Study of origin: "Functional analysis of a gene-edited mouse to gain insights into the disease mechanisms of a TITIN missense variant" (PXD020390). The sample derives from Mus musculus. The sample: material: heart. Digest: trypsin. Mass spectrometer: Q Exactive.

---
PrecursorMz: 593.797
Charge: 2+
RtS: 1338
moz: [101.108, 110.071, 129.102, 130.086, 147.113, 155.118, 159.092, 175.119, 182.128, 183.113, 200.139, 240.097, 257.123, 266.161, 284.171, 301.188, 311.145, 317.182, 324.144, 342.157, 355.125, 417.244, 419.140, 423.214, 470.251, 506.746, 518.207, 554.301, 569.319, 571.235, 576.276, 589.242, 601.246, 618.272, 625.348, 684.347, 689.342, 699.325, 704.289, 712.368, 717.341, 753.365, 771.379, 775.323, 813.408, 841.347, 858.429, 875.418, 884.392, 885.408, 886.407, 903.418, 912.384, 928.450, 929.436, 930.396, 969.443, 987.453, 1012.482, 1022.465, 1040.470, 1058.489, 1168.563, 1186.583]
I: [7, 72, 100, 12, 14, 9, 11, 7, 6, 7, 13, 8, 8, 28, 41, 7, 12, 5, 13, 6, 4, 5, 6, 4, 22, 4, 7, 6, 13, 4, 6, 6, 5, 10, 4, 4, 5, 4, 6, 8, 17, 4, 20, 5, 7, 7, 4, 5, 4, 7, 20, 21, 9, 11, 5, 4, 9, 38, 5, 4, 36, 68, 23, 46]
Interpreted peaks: y1 at 147.113 | y2 at 284.171 | y3 at 470.251 | y4 at 569.319 | y5 at 684.347 | y6 at 771.379 | y7 at 886.407 | y8 at 987.453 | y9 at 1058.489 | b2 at 200.139 | b3 at 301.188 | b6 at 618.272 | b7 at 717.341 | b8 at 903.418 | b9 at 1040.470 | y1-H2O at 129.102 | y1-NH3 at 130.086 | y2-H2O at 266.161 | y6-H2O at 753.365 | y8-H2O at 969.443 | b2-H2O at 182.128 | b2-NH3 at 183.113 | b6-NH3 at 601.246 | b7-H2O at 699.325 | b8-H2O at 885.408 | b9-H2O at 1022.465 | a1 at 101.108 | a7 at 689.342 | a9 at 1012.482 | prec at 1186.583 | WH internal at 324.144 | TDSD internal at 419.140 | VWH internal at 423.214 | H immonium at 110.071 | W immonium at 159.092
Putative peptide: KATDSDVWHK
Probability: 99%
PTMs: none
Chemical formula: C52H79N15O17
Intensity explained: 78%
Bonds covered: 9 of 9
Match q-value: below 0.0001
Protein match: Titin (Ttn, A2ASS6)
Protein positions: 15612-15621
Protein's organism: Mus musculus
Neutral mass: 1185.579 Da
Order not shown by the fragments: none